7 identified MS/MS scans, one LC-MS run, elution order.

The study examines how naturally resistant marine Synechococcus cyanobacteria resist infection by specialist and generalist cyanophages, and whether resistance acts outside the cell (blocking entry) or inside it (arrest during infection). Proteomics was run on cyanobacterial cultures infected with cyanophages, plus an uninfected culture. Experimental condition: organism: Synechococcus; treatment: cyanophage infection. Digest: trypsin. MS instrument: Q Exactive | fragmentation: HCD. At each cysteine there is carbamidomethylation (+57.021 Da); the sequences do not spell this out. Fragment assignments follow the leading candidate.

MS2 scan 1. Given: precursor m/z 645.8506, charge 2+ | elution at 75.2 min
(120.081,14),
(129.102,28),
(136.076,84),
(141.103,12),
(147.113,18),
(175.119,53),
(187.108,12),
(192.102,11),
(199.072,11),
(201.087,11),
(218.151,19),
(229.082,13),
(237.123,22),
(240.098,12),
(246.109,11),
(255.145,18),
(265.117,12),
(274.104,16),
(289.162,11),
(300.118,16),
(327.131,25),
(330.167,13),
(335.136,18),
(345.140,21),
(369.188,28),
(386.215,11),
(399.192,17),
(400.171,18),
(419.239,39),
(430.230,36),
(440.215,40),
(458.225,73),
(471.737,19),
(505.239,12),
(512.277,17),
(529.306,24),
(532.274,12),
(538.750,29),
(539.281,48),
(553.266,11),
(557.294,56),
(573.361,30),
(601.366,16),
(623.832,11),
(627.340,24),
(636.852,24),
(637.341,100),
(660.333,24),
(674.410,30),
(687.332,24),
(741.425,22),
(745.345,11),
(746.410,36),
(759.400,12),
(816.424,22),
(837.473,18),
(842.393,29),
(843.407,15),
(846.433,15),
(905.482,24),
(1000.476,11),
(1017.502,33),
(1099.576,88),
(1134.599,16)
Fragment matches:
136.08  imm. Y
175.12  y1
289.16  y2
369.19  y3-NH3
386.22  y3
636.85  precursor-H2O++
637.34  precursor-NH3++
905.48  b8
1134.60  y10
Best hit: RTYNASVIPNR, 0.90
Formula: C55H91N19O17
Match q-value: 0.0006

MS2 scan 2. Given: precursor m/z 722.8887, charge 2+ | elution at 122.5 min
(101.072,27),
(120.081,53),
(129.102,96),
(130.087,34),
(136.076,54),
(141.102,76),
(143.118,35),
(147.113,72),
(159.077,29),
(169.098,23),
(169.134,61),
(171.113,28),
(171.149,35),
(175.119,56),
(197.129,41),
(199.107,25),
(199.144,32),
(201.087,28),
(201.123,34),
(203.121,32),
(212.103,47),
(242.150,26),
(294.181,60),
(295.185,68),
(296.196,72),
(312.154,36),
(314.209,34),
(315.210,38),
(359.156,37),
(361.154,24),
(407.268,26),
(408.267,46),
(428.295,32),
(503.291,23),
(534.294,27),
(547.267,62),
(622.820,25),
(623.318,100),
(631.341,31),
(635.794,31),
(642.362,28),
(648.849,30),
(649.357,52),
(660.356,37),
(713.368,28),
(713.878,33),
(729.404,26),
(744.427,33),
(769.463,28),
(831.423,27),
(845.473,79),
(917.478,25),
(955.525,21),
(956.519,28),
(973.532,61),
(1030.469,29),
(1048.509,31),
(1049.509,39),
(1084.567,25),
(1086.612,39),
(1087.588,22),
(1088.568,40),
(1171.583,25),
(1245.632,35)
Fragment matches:
101.07  imm. Q
129.10  y1-H2O
130.09  y1-NH3
147.11  y1
159.08  b2
212.10  b3-H2O
359.16  b4
631.34  y5
713.88  precursor-H2O++
744.43  y6
845.47  y7
955.53  y8-H2O
973.53  y8
1086.61  y9
Best hit: ASAELQTLQEQVK, 0.99
Formula: C61H105N17O23
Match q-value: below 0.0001

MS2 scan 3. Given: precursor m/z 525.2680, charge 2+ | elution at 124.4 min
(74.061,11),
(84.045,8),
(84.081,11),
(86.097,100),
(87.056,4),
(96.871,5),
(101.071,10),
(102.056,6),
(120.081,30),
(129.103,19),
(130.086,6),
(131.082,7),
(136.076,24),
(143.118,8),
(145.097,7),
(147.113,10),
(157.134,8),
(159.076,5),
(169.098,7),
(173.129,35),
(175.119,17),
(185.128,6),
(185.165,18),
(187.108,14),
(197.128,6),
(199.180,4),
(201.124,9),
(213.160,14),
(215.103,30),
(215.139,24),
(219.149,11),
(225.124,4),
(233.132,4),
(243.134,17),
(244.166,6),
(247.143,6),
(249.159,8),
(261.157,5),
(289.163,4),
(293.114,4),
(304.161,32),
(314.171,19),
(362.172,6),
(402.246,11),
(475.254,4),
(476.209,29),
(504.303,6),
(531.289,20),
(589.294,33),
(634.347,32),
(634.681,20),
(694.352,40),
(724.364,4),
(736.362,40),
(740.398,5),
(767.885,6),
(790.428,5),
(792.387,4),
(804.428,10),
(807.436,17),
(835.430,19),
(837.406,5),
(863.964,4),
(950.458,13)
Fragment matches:
84.05  imm. E-H2O
86.10  imm. L/I
102.06  imm. E
120.08  imm. F
175.12  y1
187.11  a2
215.10  b2
219.15  VF-CO internal
247.14  VF internal
304.16  y2
314.17  b3
362.17  DVF internal
475.25  DVFL internal
476.21  y4
589.29  y5
736.36  y6
835.43  y7
950.46  y8
Best hit: VDVFLGDER, 0.99
Formula: C46H72N12O16
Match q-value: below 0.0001

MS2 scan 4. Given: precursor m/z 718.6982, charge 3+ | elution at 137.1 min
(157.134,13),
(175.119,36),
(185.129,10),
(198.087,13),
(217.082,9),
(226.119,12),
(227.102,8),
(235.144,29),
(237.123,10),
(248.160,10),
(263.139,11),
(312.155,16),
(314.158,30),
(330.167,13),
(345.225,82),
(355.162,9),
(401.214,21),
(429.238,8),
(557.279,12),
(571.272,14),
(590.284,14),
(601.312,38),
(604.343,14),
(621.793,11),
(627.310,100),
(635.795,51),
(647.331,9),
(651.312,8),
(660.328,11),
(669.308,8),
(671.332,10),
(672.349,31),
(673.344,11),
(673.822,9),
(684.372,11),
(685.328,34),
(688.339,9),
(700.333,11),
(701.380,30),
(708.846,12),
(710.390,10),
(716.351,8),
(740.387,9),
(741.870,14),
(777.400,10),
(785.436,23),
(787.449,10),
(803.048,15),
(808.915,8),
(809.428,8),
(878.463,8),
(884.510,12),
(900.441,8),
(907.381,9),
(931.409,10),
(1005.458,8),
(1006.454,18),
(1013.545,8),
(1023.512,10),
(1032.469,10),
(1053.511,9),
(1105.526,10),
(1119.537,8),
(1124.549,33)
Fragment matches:
175.12  y1
312.16  LES-H2O internal
330.17  LES internal
571.27  b10++
601.31  y5
635.80  b11++
672.35  y6
685.33  b12++
740.39  y13++
741.87  b13++
785.44  y7
808.92  y14++
884.51  y8
1013.55  y9
Best hit: [Gln->pyro-Glu]-QGQQLHLESHEVIAPMPTR, 0.90
Formula: C93H148N28O29S
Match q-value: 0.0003

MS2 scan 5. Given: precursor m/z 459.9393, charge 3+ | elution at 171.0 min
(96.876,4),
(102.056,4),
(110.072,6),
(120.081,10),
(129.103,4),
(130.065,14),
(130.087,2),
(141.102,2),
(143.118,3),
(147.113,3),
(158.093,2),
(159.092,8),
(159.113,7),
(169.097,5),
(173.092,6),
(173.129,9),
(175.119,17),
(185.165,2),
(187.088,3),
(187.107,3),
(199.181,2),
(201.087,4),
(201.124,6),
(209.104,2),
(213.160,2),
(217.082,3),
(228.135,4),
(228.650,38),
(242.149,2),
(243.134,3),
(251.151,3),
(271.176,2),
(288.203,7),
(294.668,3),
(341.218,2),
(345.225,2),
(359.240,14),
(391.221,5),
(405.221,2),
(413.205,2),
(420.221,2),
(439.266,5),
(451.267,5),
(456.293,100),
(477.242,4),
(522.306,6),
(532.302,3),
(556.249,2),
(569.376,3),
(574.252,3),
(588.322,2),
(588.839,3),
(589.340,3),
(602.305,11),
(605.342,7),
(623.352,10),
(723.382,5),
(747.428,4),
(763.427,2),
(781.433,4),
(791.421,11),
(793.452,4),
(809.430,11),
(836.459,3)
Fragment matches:
110.07  imm. H
141.10  PA-CO internal
158.09  y1-NH3
159.09  imm. W
169.10  PA internal
173.09  AT internal
173.13  a2
175.12  y1
201.12  b2
209.10  HA internal
228.65  y4++
251.15  LH internal
271.18  y2-NH3
288.20  y2
359.24  y3
405.22  b7++
439.27  y4-NH3
451.27  b4
456.29  y4
522.31  b5
569.38  y5
589.34  y10++
605.34  b6-H2O
623.35  b6
781.43  a7
791.42  b7-H2O
809.43  b7
Best hit: SLLHATWLPAIR, 0.99
Formula: C65H104N18O15
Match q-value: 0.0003

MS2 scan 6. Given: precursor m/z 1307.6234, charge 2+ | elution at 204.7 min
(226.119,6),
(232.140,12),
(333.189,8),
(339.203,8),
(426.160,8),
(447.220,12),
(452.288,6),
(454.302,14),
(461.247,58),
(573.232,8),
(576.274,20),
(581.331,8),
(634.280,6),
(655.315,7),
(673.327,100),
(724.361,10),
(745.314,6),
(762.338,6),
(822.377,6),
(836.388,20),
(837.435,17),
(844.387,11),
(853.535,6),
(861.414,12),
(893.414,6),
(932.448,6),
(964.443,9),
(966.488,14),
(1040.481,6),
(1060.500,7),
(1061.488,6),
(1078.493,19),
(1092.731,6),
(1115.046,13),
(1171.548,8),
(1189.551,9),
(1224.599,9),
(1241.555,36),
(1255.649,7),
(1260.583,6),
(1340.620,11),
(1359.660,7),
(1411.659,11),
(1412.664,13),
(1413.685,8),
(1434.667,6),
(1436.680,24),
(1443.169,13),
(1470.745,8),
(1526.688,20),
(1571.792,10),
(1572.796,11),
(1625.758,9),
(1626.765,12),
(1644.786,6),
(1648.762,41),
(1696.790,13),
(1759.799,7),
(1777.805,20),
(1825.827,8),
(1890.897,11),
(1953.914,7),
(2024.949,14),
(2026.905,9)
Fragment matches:
232.14  y2
339.20  PQL internal
452.29  PQLI internal
581.33  PQLIE internal
724.36  b7
822.38  y7
893.41  y8
966.49  b9
1040.48  y9
1115.05  y20++
1224.60  y11
1436.68  y13
1648.76  y15
1759.80  y16-H2O
1777.81  y16
1890.90  y17
Best hit: AGEQPQLIEPDPDLAFATTWSDGR, 0.90
Formula: C115H172N30O40
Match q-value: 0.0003

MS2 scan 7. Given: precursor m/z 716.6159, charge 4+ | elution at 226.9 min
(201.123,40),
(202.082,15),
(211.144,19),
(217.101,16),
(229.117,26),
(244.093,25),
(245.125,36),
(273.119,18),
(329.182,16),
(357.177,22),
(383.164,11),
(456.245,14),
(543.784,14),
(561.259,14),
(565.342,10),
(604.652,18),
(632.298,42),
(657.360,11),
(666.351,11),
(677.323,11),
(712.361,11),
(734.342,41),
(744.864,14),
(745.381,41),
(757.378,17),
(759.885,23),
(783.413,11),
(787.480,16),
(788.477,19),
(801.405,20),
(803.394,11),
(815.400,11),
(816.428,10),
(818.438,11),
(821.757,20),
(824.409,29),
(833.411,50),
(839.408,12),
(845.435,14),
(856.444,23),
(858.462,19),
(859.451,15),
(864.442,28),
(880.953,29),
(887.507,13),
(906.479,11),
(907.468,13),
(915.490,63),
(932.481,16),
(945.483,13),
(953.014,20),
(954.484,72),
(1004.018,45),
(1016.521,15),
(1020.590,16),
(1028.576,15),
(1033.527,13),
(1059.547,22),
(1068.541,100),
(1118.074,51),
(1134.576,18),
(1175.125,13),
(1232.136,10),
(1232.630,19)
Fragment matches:
201.12  DL-CO internal
202.08  b3
229.12  DL internal
244.09  GAD internal
245.13  a4
273.12  b4
357.18  GADL internal
383.16  b6-H2O
561.26  y4
632.30  y5
712.36  precursor-NH3++++
745.38  y6
759.89  y13++
783.41  y20+++
815.40  y14-H2O++
821.76  y21+++
824.41  y14++
845.44  y22+++
858.46  y7
864.44  y23+++
880.95  y15++
915.49  y8
945.48  y16-H2O++
954.48  y16++
1004.02  y17++
1028.58  y9
1068.54  y18++
1118.07  y19++
1232.14  y21++
1232.63  y21++ M+1
Best hit: GSGAGADLVEVFLEHTDHLGLLAEQER, 0.99
Formula: C124H195N35O43
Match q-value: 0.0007